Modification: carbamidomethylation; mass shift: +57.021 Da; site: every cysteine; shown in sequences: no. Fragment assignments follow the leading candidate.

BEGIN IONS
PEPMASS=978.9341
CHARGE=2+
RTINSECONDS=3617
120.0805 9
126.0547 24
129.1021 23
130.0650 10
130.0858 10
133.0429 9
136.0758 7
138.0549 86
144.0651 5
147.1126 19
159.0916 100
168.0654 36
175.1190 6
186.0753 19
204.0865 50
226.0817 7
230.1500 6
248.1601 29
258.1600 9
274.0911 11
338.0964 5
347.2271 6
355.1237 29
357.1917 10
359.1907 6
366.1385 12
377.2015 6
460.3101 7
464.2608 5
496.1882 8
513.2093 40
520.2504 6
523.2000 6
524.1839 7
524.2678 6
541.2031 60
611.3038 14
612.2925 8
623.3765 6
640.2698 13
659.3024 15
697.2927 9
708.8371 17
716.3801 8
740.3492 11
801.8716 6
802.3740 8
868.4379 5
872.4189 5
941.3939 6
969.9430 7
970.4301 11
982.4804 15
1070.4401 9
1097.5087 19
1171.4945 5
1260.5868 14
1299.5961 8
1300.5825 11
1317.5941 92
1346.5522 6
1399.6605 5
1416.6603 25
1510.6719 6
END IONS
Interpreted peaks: {"y1": 147.1126, "y2": 248.1601, "y3": 377.2015, "y4": 524.2678, "y5": 611.3038, "y6": 740.3492, "y7": 868.4379, "y8": 982.4804, "y9": 1097.5087, "y11": 1317.5941, "y11++": 659.3024, "y12": 1416.6603, "y12++": 708.8371, "y13++": 801.8716, "b2": 226.0817, "b3": 355.1237, "b4": 541.2031, "b5": 640.2698, "b6": 697.2927, "b11": 1346.5522, "y1-H2O": 129.1021, "y1-NH3": 130.0858, "y2-H2O": 230.1500, "y3-H2O": 359.1907, "y11-H2O": 1299.5961, "b3-NH3": 338.0964, "a4": 513.2093, "imm(F)": 120.0805, "imm(Y)": 136.0758, "imm(W)": 159.0916, "y13++ isotope": 802.3740}
Best hit: [Gln->pyro-Glu]-QNEWVGYDNKESFETK
Probability: 99%
Elemental formula: C87H121N21O31
Share of listed intensity explained: 59%
Bonds covered: 14 of 15
Precursor neutral mass: 1955.854 Da
Stretches of unproven order: Q1-N2

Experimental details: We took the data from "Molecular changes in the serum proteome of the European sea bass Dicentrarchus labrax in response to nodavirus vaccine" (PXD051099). The sample derives from Dicentrarchus labrax. Sample conditions: material: blood serum. Enzyme: trypsin. The mass spectrometer used for acquisition was Orbitrap Exploris 480.